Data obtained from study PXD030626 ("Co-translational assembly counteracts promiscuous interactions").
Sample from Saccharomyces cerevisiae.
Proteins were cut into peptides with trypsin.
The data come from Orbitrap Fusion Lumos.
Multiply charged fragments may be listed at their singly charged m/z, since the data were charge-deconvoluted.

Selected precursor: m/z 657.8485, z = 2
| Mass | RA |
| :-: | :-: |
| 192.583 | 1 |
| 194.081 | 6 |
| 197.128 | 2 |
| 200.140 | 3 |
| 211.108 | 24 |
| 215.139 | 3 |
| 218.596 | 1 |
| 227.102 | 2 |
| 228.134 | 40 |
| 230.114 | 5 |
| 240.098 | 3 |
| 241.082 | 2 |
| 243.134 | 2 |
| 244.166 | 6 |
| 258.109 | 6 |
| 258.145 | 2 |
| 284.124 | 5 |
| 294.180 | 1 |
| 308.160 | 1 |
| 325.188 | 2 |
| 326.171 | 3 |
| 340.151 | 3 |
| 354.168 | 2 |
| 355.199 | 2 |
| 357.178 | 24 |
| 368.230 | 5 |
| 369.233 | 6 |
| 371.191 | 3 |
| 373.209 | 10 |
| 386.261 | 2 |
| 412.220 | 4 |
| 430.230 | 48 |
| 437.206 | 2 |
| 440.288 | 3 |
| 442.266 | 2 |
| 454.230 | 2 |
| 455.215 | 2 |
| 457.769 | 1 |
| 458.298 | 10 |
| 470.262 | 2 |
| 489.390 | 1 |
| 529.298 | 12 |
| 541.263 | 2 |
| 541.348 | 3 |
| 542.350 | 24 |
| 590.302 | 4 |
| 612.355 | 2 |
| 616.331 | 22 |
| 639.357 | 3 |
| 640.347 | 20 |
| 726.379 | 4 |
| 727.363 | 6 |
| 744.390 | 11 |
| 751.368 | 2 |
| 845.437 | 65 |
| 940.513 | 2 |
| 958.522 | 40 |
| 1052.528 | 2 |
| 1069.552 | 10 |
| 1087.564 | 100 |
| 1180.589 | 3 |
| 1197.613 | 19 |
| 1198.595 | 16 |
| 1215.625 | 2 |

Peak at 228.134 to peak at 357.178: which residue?
That is a gap of 129.044, so it matches glutamate (E) (residue mass 129.043).

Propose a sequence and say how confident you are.
VQEITQSVGPEK, probability 99%

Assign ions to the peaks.
| m/z | ion |
|---|---|
| 1087.564 | y10 |
| 845.437 | y8 |
| 430.230 | y4 |
| 228.134 | b2 |
| 958.522 | y9 |
| 357.178 | b3 |
| 211.108 | b2-NH3 |
| 616.331 | y6 |
| 1197.613 | y11-H2O |
| 1198.595 | y11-NH3 |
| 529.298 | y5 |
| 744.390 | y7 |
| 1069.552 | y10-H2O |
| 373.209 | y3 |
| 258.109 | int(QE) |
| 727.363 | y7-NH3 |
| 230.114 | int(TQ) |
| 284.124 | int(GPE) |
| 412.220 | y4-H2O |
| 726.379 | y7-H2O |
| 240.098 | int(QE-H2O) |
| 340.151 | b3-NH3 |
| 215.139 | int(IT) |
| 371.191 | int(QEI) |
| 200.140 | a2 |
| 243.134 | int(EI) |
| 1215.625 | y11 |
| 258.145 | y2-H2O |
| 940.513 | y9-H2O |
| 197.128 | int(IT-H2O) |
| 227.102 | int(PE) |
| 355.199 | y3-H2O |
| 442.266 | a4 |
| 470.262 | b4 |

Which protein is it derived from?
Bud site selection protein 20 (BUD20, Q08004), residues 105 to 116.

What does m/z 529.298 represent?
m/z 529.298 = y5; the last 5 residues (VGPEK), charge 1+.

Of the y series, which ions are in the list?
y3, y4, y5, y6, y7, y8, y9, y10 and y11.

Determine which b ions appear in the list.
b2, b3 and b4.